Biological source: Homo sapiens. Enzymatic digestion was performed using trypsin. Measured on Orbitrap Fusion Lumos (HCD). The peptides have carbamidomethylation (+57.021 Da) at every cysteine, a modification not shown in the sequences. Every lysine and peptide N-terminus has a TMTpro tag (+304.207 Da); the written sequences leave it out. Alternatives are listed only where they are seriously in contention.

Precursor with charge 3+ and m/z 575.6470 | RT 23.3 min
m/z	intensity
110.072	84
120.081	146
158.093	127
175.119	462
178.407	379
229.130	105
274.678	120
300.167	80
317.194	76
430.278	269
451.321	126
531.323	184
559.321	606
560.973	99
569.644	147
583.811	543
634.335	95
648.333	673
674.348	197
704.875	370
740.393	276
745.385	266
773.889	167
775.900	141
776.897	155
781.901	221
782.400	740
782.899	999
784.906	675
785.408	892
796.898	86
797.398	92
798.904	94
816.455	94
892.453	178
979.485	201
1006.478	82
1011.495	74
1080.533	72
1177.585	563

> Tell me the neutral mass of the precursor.
1723.919 Da, i.e. (m/z − 1.00728) × 3.

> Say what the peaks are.
m/z 175.119: y_1
m/z 317.194: y_3
m/z 430.278: y_4
m/z 559.321: y_5
m/z 674.348: y_6
m/z 745.385: y_7
m/z 892.453: y_8
m/z 979.485: y_9
m/z 1080.533: y_10
m/z 1177.585: y_11
m/z 274.678: b_2++
m/z 583.811: b_8++
m/z 648.333: b_9++
m/z 704.875: b_10++
m/z 740.393: b_11++
m/z 158.093: y_1-NH3
m/z 229.130: y_2-NH3
m/z 300.167: y_3-NH3
m/z 531.323: b_2-NH3
m/z 816.455: b_5-NH3
m/z 569.644: parent-H2O+++
m/z 120.081: Imm-F

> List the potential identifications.
SRPTSFADELAAR (confidence 0.99)

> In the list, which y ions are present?
y1, y3, y4, y5, y6, y7, y8, y9, y10 and y11.

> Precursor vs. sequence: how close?
The computed m/z is 575.6465; the error is therefore +0.8 ppm.